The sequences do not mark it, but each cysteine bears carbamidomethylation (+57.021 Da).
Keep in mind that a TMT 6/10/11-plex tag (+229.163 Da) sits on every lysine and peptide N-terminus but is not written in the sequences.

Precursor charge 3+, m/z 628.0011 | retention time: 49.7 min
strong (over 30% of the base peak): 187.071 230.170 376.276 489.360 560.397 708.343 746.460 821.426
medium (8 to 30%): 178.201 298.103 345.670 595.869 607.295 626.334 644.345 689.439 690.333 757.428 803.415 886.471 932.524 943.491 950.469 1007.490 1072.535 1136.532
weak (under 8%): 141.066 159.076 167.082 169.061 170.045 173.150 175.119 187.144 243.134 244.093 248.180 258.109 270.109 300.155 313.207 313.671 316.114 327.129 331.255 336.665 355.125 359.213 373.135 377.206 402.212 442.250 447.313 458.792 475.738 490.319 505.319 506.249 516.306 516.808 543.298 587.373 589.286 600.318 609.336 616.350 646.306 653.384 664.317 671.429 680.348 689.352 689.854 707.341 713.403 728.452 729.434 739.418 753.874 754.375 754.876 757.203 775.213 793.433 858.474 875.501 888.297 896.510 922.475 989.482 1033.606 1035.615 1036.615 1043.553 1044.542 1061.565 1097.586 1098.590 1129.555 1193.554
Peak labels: y1 +K 376.276 | y2 +L 489.360 | y3 +A 560.397 | y4 +E 689.439 | y5 +G 746.460 | y6 +E 875.501 | y7 +G 932.524 | y8 +E 1061.565 | b1 +M[+15.9949] 377.206 | b2 +E 506.249 | b3 +T 607.295 | b4 +T 708.343 | b5 +I 821.426 | b6 +E 950.469 | b7 +G 1007.490 | b8 +E 1136.532 | b9 +G 1193.554 | y4-H2O 671.429 | y5-H2O 728.452 | y5-NH3 729.434 | y6-NH3 858.474 | y8-H2O 1043.553 | y8-NH3 1044.542 | b2-CH4SO 442.250 | b3-CH4SO 543.298 | b3-H2O 589.286 | b4-CH4SO 644.345 | b4-H2O 690.333 | b5-CH4SO 757.428 | b5-H2O 803.415 | b6-CH4SO 886.471 | b7-CH4SO 943.491 | b7-H2O 989.482 | b8-CH4SO 1072.535 | b9-CH4SO 1129.555 | a4 680.348 | a5 793.433 | a6 922.475 | internal EG-CO 159.076 | internal EG-H2O 169.061 | internal EG 187.071 | internal IE 243.134 | internal GEG 244.093 | internal GEA 258.109 | internal EGE-H2O 298.103 | internal IEG 300.155 | internal EGE 316.114 | internal EGEG 373.135 | whole tag 230.170
Best match: M[+15.9949]ETTIEGEGEALK - confident, 99%
Molecular formula: C74[13C]8H138N16[15N]2O29S
Monoisotopic mass: 1880.9807 Da
Explained intensity: 79%
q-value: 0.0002
Species: Mus musculus
Neutral mass: 1880.981 Da
Residues the ladder does not order: none

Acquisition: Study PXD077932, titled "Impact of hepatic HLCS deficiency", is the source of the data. Source organism: Mus musculus. Sample details: run type: fraction series; material: liver; genotype: Hlcs floxed; time: 24 h fasted; tmt mix: eGFP-injected control and iCre-injected Hlcs liver knockout; fraction: 11. The peptides come from proteins digested with trypsin. Mass spectrometer Orbitrap Fusion Lumos, fragmentation HCD.